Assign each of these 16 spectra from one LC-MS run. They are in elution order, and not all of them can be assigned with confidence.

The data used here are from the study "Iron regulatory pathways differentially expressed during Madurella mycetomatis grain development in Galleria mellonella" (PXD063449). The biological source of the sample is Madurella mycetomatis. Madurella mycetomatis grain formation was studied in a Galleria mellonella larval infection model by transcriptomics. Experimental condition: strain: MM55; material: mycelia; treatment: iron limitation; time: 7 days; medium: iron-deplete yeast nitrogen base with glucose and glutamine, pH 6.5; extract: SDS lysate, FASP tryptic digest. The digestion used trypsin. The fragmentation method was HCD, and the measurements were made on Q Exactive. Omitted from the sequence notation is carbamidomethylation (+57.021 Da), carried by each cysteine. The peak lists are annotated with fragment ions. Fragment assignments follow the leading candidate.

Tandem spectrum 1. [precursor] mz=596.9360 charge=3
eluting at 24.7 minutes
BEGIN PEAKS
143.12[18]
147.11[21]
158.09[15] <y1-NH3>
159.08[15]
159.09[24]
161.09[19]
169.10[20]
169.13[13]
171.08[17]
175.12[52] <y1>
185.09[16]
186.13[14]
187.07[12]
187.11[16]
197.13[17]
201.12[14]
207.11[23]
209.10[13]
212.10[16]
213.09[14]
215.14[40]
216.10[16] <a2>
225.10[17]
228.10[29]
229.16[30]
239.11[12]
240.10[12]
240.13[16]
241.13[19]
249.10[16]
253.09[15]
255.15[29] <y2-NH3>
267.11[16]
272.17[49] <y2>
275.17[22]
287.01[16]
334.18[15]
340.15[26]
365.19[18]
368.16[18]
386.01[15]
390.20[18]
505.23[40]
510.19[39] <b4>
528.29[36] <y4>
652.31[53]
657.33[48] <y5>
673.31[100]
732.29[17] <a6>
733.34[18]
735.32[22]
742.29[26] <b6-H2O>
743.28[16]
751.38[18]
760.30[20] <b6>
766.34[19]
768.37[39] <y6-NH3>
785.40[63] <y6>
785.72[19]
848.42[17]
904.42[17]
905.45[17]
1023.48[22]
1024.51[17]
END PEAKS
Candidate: DQHESYMLQEQQPR (0.99)
Order not fixed by the main ion series: D1-E4, S5-Y6, M7-L8

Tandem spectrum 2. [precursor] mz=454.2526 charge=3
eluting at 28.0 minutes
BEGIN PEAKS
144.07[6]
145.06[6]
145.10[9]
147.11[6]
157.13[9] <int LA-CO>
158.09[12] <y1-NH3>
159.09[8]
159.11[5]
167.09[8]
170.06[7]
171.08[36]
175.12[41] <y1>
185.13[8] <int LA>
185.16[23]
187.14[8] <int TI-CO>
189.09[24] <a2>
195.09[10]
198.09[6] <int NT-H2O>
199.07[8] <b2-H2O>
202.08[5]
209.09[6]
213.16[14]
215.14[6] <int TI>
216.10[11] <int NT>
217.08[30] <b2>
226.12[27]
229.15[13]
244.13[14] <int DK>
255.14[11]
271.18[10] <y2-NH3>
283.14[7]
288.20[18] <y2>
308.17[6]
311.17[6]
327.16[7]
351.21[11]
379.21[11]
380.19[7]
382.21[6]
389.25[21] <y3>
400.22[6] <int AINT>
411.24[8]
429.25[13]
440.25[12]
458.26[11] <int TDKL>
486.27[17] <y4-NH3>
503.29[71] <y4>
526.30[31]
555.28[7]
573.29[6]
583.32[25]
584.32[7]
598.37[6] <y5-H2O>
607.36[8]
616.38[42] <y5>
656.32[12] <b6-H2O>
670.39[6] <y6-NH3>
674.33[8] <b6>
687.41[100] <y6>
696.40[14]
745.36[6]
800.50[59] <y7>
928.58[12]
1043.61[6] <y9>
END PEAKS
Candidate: TDTDKLAINTIR (0.99)
Order not fixed by the main ion series: T1-D2, D4-K5

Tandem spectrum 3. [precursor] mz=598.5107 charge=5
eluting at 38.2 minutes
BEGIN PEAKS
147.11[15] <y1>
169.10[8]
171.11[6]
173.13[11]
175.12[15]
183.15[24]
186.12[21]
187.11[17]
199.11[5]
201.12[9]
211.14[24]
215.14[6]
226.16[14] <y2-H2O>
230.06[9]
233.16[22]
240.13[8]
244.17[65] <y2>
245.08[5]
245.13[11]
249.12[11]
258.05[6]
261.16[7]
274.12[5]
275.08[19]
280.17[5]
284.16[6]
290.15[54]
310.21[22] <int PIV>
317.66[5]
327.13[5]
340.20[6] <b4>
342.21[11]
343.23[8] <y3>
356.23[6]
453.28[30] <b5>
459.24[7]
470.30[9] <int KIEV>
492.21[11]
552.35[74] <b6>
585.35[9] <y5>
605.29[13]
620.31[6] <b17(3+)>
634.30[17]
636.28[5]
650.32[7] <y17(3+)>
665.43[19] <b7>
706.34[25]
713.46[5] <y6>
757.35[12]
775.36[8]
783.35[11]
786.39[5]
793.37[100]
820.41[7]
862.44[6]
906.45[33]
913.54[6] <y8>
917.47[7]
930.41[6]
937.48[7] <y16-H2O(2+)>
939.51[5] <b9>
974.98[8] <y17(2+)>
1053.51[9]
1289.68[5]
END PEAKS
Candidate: GGKPIVICNVGDEDFKESQAEKIEVPK selected as M+2 (0.98)
Order not fixed by the main ion series: G1-P4, C8-N9, G11-E17, S18-Q19, A20-E21, I23-E24

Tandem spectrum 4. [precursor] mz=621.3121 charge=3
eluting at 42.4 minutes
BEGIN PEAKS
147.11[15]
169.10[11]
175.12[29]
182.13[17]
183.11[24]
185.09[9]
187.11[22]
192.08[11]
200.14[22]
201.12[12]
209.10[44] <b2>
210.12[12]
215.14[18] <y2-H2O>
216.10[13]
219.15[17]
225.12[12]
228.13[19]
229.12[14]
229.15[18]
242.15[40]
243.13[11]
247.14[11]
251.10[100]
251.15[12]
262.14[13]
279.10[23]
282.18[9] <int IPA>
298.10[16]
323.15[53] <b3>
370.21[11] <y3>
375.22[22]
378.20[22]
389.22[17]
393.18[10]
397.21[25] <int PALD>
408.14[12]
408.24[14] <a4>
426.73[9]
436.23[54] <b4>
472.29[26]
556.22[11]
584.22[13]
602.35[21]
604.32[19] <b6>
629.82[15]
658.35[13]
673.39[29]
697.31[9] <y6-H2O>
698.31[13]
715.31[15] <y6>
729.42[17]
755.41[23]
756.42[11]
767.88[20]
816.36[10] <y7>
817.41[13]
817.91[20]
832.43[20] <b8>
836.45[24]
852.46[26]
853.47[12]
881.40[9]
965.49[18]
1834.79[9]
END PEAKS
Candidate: AHNIPALDLTTGQCHIT (0.99)
Order not fixed by the main ion series: A1-H2, P5-A6, L7-D8, L9-T10, G12-C14, H15-T17

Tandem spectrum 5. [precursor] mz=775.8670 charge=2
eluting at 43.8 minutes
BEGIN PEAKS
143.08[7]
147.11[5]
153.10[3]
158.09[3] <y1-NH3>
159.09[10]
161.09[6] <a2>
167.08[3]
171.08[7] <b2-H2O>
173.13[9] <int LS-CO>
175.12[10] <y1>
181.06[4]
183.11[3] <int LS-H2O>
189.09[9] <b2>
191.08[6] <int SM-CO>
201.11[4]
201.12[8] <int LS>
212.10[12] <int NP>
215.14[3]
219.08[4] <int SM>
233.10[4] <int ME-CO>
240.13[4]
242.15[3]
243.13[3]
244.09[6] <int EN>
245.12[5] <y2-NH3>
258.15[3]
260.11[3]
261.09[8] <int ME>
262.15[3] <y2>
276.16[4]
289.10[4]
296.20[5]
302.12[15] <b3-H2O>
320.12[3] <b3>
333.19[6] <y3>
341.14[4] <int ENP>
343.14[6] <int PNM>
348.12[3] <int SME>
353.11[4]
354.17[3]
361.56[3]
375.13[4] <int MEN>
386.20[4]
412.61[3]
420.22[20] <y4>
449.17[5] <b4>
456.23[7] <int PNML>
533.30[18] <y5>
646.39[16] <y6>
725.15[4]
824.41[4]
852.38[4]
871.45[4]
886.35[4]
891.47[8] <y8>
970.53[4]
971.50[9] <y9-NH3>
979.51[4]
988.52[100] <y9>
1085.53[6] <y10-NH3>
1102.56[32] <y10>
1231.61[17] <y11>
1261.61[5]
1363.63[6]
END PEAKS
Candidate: TSMENPNMLLSASR (0.99)
Order not fixed by the main ion series: T1-S2, N7-M8

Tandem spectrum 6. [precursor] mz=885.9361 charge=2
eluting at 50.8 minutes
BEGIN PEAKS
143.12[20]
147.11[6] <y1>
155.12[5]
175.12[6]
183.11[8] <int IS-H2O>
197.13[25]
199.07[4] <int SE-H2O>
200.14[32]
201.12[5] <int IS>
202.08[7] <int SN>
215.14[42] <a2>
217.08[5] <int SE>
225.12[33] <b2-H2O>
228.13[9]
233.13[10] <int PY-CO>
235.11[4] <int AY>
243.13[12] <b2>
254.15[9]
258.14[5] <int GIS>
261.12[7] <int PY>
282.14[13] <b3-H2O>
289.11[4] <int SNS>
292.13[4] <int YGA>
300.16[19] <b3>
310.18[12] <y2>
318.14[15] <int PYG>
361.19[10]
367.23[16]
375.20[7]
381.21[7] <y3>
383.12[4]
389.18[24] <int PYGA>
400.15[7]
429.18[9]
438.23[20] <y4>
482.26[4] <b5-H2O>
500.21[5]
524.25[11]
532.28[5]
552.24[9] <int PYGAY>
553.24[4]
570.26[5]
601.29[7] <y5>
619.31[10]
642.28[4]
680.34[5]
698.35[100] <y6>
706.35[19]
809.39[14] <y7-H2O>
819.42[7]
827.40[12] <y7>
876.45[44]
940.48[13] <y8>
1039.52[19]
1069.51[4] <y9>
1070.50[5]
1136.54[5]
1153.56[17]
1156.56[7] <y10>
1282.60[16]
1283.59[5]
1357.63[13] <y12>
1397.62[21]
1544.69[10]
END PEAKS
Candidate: EIGISNSELEPYGAYK selected as M+1 (0.99)
Order not fixed by the main ion series: E1-I2, S5-N6

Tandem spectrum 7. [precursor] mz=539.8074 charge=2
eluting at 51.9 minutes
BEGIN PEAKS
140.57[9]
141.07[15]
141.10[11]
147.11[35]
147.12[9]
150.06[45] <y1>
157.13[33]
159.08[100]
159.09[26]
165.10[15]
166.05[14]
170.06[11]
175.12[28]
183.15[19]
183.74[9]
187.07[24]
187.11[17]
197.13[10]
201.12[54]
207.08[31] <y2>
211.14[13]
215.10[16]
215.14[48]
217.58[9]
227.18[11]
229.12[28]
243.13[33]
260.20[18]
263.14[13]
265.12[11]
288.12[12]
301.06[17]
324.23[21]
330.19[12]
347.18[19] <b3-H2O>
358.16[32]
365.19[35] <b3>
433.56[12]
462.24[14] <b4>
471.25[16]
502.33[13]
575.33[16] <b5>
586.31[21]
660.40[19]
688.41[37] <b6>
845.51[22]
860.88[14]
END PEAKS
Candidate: INHPILLAGM (0.99)
Order not fixed by the main ion series: I1-H3, L7-A8

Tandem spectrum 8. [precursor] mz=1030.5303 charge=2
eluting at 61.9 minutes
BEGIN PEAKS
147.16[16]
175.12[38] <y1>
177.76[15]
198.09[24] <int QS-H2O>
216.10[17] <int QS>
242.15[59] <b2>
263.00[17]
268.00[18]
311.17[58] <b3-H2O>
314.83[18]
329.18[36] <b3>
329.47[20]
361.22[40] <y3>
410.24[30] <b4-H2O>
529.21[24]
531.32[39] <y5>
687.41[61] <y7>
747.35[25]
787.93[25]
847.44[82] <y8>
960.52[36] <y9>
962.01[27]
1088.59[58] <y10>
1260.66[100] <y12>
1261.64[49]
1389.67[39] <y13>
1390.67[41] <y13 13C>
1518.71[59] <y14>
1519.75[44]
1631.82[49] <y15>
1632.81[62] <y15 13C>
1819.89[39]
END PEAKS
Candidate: LQSVLEEGDQICGVGLSVR selected as M+1 (0.99)
Order not fixed by the main ion series: L1-Q2, G8-D9, G13-V14, G15-L16, S17-V18

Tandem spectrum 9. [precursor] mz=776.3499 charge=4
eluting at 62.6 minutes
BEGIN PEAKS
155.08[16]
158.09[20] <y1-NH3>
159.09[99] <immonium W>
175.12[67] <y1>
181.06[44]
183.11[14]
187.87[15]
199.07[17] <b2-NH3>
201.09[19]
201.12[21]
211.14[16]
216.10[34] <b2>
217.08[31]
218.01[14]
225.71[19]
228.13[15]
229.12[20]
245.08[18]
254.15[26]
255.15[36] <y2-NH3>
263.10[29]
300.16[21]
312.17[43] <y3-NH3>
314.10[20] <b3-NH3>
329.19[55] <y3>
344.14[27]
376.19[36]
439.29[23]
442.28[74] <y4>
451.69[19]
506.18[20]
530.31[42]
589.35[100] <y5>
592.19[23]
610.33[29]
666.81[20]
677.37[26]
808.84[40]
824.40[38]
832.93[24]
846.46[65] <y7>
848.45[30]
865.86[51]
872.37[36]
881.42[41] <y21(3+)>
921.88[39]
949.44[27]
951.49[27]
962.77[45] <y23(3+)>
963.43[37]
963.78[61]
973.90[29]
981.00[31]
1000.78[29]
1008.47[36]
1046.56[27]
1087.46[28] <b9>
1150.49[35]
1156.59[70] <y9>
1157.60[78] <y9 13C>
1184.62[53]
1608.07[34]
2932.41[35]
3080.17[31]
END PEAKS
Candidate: SQDEEQVRDHYDRGDDFYAWFLGPR selected as M+1 (0.90)
Order not fixed by the main ion series: S1-Q2, D3-E4, E5-D9, H10-D16, F17-Y18, A19-W20, G23-P24

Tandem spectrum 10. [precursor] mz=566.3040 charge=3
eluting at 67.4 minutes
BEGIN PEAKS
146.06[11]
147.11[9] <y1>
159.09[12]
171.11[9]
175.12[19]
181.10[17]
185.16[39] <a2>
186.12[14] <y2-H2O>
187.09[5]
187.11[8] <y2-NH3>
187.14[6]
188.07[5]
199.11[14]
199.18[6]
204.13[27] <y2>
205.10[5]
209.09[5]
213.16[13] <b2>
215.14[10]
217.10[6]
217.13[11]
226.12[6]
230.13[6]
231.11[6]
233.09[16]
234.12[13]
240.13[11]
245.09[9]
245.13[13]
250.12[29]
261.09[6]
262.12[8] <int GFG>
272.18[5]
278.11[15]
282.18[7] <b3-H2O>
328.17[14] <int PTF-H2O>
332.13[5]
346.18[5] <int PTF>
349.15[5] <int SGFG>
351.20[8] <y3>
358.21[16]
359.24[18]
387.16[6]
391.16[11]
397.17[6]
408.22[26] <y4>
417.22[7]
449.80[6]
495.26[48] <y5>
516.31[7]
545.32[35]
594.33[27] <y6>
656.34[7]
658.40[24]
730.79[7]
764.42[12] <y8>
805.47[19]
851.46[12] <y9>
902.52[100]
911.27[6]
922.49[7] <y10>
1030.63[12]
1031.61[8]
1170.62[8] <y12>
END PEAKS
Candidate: LVSEPTFASGLVSGFGK selected as M+1 (0.99)
Order not fixed by the main ion series: L1-V2, S3-P5, T6-F7, G10-L11

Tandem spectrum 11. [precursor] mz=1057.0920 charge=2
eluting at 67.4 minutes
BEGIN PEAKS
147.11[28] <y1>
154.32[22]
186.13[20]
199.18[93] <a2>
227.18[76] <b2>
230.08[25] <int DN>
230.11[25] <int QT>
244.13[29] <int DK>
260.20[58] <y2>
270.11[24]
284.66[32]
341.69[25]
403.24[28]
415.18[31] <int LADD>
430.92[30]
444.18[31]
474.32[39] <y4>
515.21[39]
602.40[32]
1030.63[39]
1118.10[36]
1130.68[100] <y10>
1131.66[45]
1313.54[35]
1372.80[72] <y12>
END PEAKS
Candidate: ILADDNVEITADKLQTLIK (0.90)
Order not fixed by the main ion series: A3-V7, E8-I9, T10-Q15, T16-L17

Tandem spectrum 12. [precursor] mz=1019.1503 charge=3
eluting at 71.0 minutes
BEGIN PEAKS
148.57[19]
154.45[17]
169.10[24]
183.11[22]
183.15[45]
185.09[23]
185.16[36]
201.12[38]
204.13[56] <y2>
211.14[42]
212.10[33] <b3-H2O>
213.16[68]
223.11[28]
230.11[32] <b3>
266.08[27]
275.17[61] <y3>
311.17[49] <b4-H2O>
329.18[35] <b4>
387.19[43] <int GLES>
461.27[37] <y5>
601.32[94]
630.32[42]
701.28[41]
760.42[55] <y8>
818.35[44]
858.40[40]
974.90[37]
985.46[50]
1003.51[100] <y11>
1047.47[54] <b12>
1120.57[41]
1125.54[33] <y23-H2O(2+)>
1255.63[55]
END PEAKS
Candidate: GATVVSEGSDSGVEVSPLMSYGGEGLESVAGK (0.90)
Order not fixed by the main ion series: G1-T3, V5-G12, V13-Y21, G22-E24, G25-E27, S28-V29, G31-K32

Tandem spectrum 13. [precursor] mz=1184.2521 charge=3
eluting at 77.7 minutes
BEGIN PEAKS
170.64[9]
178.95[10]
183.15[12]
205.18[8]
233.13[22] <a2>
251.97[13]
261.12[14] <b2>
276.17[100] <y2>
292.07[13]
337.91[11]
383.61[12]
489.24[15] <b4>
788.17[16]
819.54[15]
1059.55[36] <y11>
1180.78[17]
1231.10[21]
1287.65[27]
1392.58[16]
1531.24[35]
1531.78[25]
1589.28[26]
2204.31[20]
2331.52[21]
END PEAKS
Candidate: YPIDGTDLTIEVATTRPETMLGDSGIAVSPGDTR selected as M+2 (0.60)

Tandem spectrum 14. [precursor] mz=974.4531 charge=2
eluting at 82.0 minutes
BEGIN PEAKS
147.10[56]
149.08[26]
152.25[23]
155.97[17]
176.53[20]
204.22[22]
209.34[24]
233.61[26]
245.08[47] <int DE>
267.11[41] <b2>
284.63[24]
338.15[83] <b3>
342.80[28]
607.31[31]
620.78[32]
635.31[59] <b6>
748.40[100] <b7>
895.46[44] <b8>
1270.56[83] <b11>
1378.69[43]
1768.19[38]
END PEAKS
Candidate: EHAPSIIFMDEIDSIGSS (0.90)
Order not fixed by the main ion series: E1-H2, P4-I6, M9-E11, I12-S18

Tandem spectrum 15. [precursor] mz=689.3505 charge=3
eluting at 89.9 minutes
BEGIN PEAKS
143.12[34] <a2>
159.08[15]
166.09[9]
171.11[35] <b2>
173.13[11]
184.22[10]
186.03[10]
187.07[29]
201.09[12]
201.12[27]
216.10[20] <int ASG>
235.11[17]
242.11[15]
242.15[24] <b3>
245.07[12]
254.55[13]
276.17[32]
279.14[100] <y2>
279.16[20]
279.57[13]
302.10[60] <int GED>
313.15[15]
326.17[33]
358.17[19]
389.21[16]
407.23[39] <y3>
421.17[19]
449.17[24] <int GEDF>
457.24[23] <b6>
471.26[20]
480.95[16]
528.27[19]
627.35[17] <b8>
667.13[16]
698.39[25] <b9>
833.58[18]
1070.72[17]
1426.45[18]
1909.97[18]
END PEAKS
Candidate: VAASGALGAIAESLGEDFKPY (0.90)
Order not fixed by the main ion series: V1-A2, S4-A6, L7-G8, I10-F18, P20-Y21

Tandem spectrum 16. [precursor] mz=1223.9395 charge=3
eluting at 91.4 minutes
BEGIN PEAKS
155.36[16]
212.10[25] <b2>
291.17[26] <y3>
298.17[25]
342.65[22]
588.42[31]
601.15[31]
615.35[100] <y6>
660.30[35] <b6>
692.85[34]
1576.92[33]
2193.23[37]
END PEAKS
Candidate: NPADYVIESDASSATYPLAVAAITGTTCTIPNIGSK selected as M+1 (0.60)